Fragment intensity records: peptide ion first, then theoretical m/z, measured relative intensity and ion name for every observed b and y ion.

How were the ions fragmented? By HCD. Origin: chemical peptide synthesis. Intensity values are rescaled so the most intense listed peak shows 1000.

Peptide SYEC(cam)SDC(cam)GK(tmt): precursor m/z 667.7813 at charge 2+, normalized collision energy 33
251.103   740 [b2]
376.276   150 [y1]
380.145   150 [b3]
433.297   810 [y2]
593.328   970 [y3]
708.355   740 [y4]
795.387   1000 [y5]
955.417   650 [y6]
1084.460   190 [y7]

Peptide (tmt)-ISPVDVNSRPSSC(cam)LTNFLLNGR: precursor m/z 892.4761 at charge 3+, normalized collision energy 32
175.119   88 [y1]
232.140   29 [y2]
343.254   471 [b1]
346.183   29 [y3]
430.286   265 [b2]
459.267   29 [y4]
599.343   323 [b9^2]
626.407   59 [b4]
719.420   59 [y6]
734.901   29 [b12^2]
739.875   88 [y13^2]
741.434   647 [b5]
833.463   59 [y7]
840.503   59 [b6]
861.441   59 [y15^2]
871.459   177 [b14^2]
921.983   59 [b15^2]
934.510   59 [y8]
954.546   59 [b7]
967.997   1000 [y17^2]
979.004   206 [b16^2]
1047.595   29 [y9]
1052.538   147 [b17^2]
1109.080   118 [b18^2]
1123.571   412 [y20^2]
1165.622   88 [b19^2]
1167.087   618 [y21^2]
1207.625   29 [y10]
1251.155   118 [b21^2]
1478.742   235 [y13]

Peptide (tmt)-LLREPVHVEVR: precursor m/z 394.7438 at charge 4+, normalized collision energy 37
175.119   520 [y1]
251.653   30 [y4^2]
274.187   1000 [y2]
306.723   330 [b3^2]
320.182   230 [y5^2]
343.254   230 [b1]
358.892   30 [b7^3]
369.716   20 [y6^2]
371.245   510 [b4^2]
403.230   760 [y3]
418.243   20 [y7^2]
419.771   700 [b5^2]
434.929   10 [b9^3]
469.305   720 [b6^2]
502.298   690 [y4]
537.835   280 [b7^2]
587.369   20 [b8^2]
612.439   20 [b3]
617.357   20 [y10^2]
639.357   160 [y5]
738.426   20 [y6]
741.482   20 [b4]
835.478   20 [y7]
838.535   40 [b5]
937.603   100 [b6]

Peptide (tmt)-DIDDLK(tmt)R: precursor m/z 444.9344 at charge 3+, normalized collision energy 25
175.119   130 [y1]
266.692   10 [y2^2]
323.234   1000 [y3^2]
345.197   70 [b1]
380.748   760 [y4^2]
458.281   30 [b2]
494.803   150 [y6^2]
573.308   400 [b3]
579.842   250 [b6^2]
688.335   550 [b4]

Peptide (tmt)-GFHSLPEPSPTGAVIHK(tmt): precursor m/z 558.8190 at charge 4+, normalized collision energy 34
257.171   300 [y2^2]
286.163   670 [b3^2]
313.713   70 [y3^2]
329.679   980 [b4^2]
351.220   50 [y8^3]
376.276   470 [y1]
386.221   250 [b5^2]
412.582   110 [y10^3]
434.260   250 [b2]
434.748   50 [b6^2]
477.800   40 [y7^2]
487.947   60 [y12^3]
499.269   90 [b7^2]
513.335   860 [y2]
526.327   800 [y8^2]
569.843   220 [y9^2]
571.319   250 [b3]
591.311   70 [b9^2]
618.369   1000 [y10^2]
626.419   440 [y3]
658.351   500 [b4]
682.890   50 [y11^2]
718.872   60 [b12^2]
725.487   140 [y4]
731.417   300 [y12^2]
771.435   390 [b5]
796.524   40 [y5]
853.546   90 [y6]
954.593   40 [y7]
997.530   60 [b7]
1051.646   90 [y8]

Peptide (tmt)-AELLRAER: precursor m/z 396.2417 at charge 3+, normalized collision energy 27
175.119   610 [y1]
188.103   20 [y3^2]
266.154   40 [y4^2]
301.207   110 [b1]
304.162   60 [y2]
322.696   50 [y5^2]
375.199   420 [y3]
379.238   1000 [y6^2]
406.763   330 [b5^2]
430.250   930 [b2]
442.282   100 [b6^2]
443.759   80 [y7^2]
506.803   750 [b7^2]
531.300   50 [y4]
543.334   710 [b3]
656.418   80 [b4]

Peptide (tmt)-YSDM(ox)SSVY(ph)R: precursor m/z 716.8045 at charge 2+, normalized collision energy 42
175.119   820 [y1]
393.234   380 [b1]
418.149   130 [y2]
480.266   160 [b2]
517.217   120 [y3]
595.292   1000 [b3]
604.249   420 [y4]
691.281   370 [y5]
742.328   50 [b4]
829.360   40 [b5]
838.316   30 [y6]
916.392   60 [b6]
1015.460   30 [b7]

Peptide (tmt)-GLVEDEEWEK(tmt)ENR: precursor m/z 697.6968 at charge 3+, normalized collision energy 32
175.119   270 [y1]
287.192   70 [b1]
289.162   390 [y2]
388.235   290 [y4^2]
400.276   200 [b2]
418.204   30 [y3]
452.756   30 [y5^2]
499.344   140 [b3]
545.796   460 [y6^2]
610.317   290 [y7^2]
628.387   150 [b4]
674.838   1000 [y8^2]
732.352   190 [y9^2]
743.414   690 [b5]
775.462   30 [y4]
796.873   90 [y10^2]
837.443   130 [b10^2]
846.407   180 [y11^2]
872.456   240 [b6]
901.964   480 [b11^2]
902.949   160 [y12^2]
904.505   50 [y5]
958.986   400 [b12^2]
1001.499   330 [b7]
1090.584   50 [y6]
1187.578   50 [b8]
1316.621   90 [b9]
1592.739   30 [y10]

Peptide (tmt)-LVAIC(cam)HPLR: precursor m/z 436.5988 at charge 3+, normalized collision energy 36
175.119   260 [y1]
193.132   10 [y3^2]
261.661   40 [y4^2]
288.203   50 [y2]
341.676   20 [y5^2]
343.254   250 [b1]
385.256   660 [y3]
442.323   500 [b2]
513.360   1000 [b3]
522.315   220 [y4]
626.444   360 [b4]
682.345   250 [y5]
786.474   110 [b5]
795.429   40 [y6]
866.466   50 [y7]
965.535   20 [y8]

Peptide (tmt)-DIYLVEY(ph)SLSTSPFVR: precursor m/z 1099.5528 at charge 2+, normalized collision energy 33
175.119   570 [y1]
274.187   110 [y2]
345.197   1000 [b1]
458.281   870 [b2]
518.309   490 [y4]
605.341   290 [y5]
621.345   930 [b3]
734.429   940 [b4]
793.420   260 [y7]
833.497   650 [b5]
906.504   80 [y8]
962.540   400 [b6]
993.536   140 [y9]
1205.569   120 [b7]
1236.566   250 [y10]
1292.601   40 [b8]
1365.609   240 [y11]
1405.685   90 [b9]
1464.677   420 [y12]
1492.717   50 [b10]
1577.761   260 [y13]
1740.824   280 [y14]
1853.908   120 [y15]

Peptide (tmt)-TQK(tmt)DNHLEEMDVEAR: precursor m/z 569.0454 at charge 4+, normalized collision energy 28
175.119   100 [y1]
246.156   320 [y2]
375.199   80 [y3]
394.893   770 [b6^3]
408.771   20 [b3^2]
432.587   420 [b7^3]
466.284   650 [b4^2]
474.267   230 [y4]
475.601   750 [b8^3]
518.616   660 [b9^3]
523.306   550 [b5^2]
546.255   40 [y9^2]
562.296   140 [b10^3]
589.294   260 [y5]
591.835   1000 [b6^2]
600.638   550 [b11^3]
614.785   30 [y10^2]
633.661   60 [b12^3]
648.377   90 [b7^2]
671.806   220 [y11^2]
676.675   160 [b13^3]
700.354   40 [b14^3]
712.899   60 [b8^2]
720.334   230 [y6]
777.420   50 [b9^2]
849.377   250 [y7]
900.454   50 [b11^2]
978.420   390 [y8]
1091.504   60 [y9]

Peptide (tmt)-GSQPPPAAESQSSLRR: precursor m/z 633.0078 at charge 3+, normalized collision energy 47
175.119   200 [y1]
287.192   50 [b1]
374.224   210 [b2]
417.233   40 [y7^2]
502.282   1000 [b3]
517.273   10 [y9^2]
599.335   20 [b4]
601.318   70 [y11^2]
618.368   10 [y5]
649.844   50 [y12^2]
698.371   20 [y13^2]
833.459   20 [y7]
1201.628   10 [y11]